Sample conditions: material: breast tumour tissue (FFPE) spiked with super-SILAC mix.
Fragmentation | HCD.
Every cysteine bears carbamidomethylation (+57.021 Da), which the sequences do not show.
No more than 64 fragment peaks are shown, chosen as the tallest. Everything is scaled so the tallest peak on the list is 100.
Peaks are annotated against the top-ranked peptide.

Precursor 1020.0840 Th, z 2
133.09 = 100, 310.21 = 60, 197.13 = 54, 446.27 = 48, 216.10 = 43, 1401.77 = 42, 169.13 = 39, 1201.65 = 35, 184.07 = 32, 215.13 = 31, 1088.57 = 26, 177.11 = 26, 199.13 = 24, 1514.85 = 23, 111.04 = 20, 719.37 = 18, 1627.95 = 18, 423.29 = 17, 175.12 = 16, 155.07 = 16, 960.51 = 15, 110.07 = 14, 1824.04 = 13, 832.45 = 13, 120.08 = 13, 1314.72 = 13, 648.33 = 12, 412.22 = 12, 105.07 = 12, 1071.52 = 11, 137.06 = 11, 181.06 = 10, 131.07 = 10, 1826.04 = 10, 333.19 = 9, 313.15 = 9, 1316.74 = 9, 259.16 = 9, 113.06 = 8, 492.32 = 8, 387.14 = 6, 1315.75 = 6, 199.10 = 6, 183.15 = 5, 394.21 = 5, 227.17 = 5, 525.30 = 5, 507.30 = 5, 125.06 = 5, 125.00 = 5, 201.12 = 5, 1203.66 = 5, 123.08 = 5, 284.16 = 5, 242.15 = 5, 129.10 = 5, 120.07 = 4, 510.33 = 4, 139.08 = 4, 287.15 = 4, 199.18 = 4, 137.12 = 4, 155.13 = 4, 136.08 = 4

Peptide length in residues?
Number of residues: 19.

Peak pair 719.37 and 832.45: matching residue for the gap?
Peak-to-peak difference 113.08; matches leucine or isoleucine (L/I), residue mass 113.08.

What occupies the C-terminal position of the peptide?
That is arginine (R).

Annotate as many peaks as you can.
y1 (175.12); y3 (333.19); y4 (446.27); y6 (648.33); y7 (719.37); y8 (832.45); y9 (960.51); y10 (1088.57); y11 (1201.65); y13 (1401.77); y14 (1514.85); y15 (1627.95); y17 (1824.04); b2 (216.10); b3 (313.15); b4 (412.22); b5 (525.30); b4-H2O (394.21); b5-H2O (507.30); int. PVL (310.21); int. PVLL (423.29); int. PVLLS (510.33)

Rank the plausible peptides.
#1 SQPVLLSLIQQLASDLGTR, almost certain, 99%